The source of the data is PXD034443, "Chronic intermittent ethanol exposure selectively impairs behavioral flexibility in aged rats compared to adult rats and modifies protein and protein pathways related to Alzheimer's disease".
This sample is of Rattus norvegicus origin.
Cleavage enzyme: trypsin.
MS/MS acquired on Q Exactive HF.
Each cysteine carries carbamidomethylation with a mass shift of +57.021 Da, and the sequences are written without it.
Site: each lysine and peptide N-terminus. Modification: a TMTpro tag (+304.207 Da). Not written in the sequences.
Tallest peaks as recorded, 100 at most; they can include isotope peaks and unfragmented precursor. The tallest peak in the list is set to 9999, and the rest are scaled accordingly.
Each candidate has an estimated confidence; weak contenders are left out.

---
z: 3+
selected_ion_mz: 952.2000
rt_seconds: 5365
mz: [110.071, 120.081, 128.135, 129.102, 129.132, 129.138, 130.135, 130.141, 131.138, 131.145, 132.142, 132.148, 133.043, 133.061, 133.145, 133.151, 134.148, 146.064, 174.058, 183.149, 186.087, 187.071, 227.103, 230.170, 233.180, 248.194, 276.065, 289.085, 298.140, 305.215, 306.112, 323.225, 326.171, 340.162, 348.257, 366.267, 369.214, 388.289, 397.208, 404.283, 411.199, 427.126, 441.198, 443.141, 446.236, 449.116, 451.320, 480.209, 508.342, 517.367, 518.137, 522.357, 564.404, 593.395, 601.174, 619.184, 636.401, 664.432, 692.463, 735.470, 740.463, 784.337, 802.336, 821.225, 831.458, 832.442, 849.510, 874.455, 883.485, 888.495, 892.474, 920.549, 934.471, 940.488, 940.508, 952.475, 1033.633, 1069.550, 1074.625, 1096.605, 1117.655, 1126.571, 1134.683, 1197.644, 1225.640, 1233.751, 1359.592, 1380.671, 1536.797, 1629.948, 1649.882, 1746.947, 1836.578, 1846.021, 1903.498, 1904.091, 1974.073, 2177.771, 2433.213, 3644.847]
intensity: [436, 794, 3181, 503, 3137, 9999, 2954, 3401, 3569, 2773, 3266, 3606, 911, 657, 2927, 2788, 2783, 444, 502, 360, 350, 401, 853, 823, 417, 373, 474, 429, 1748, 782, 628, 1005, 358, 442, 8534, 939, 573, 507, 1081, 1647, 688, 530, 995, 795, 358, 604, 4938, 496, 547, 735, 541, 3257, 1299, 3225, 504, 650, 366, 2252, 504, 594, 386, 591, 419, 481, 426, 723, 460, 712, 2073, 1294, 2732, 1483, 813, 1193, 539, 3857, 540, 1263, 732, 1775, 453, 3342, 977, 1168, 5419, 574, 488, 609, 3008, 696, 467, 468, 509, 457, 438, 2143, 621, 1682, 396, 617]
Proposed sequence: VLN(-nh3)GPDGEGVPEAVVTLNNQIK, leaning
Measured neutral mass: 2853.578 Da
Identified fragments: 129.138 (reporter ion); 1225.640 (b(10)); 451.320 (y(1)); 132.148 (reporter ion); 131.138 (reporter ion); 130.141 (reporter ion); 1126.571 (b(9)); 132.142 (reporter ion); 128.135 (reporter ion); 129.132 (reporter ion); 130.135 (reporter ion); 133.145 (reporter ion); 133.151 (reporter ion); 134.148 (reporter ion); 131.145 (reporter ion); 883.485 (b(6)); 298.140 (internal PEA); 404.283 (b(1)); 920.549 (y(5)); 564.404 (y(2)); 1069.550 (b(8)); 1197.644 (a(10)); 397.208 (internal VPEA); 1134.683 (y(7)); 305.215 (whole tag); 517.367 (b(2)); 1629.948 (y(12)); 1233.751 (y(8)); 1033.633 (y(6)); 940.508 (b(7)); 692.463 (y(3)); 1117.655 (y(7)-17); 326.171 (internal VPE)